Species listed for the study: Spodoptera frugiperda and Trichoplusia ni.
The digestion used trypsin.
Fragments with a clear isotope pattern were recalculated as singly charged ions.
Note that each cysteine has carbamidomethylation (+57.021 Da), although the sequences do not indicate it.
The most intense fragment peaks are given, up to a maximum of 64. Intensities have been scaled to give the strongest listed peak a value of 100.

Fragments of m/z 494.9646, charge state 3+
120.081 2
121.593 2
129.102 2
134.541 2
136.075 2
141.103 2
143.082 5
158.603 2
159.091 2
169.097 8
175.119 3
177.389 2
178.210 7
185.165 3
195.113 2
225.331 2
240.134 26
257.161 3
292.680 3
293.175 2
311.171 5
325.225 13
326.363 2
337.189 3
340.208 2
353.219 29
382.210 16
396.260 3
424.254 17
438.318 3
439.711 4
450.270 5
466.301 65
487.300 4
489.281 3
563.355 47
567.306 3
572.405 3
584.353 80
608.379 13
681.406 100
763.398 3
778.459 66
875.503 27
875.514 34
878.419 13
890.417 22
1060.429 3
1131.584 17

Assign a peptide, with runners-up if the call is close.
AAPAALLPPPPAALGR [confident]

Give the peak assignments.
681.406 → y7+
584.353 → y6+
778.459 → y8+
466.301 → internal PAALL
563.355 → internal PAALLP
875.514 → y9+
353.219 → internal PAAL
240.134 → b3+
382.210 → b5+
608.379 → b7+
169.097 → internal AP
311.171 → b4+
450.270 → internal PPAAL
143.082 → b2+
487.300 → y5+
337.189 → internal PPAA
292.680 → y6++
175.119 → y1+
195.113 → internal PP
141.103 → internal AP-CO

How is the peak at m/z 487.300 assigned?
What appears at m/z 487.300 is y5+, namely the last 5 residues (AALGR), charge 1+.

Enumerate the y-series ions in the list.
y1, y5, y6, y7, y8 and y9.

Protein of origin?
Protein lap4 isoform X1 (LOC113496801, A0A7E5VUW9, Trichoplusia ni), residues 1152 to 1167.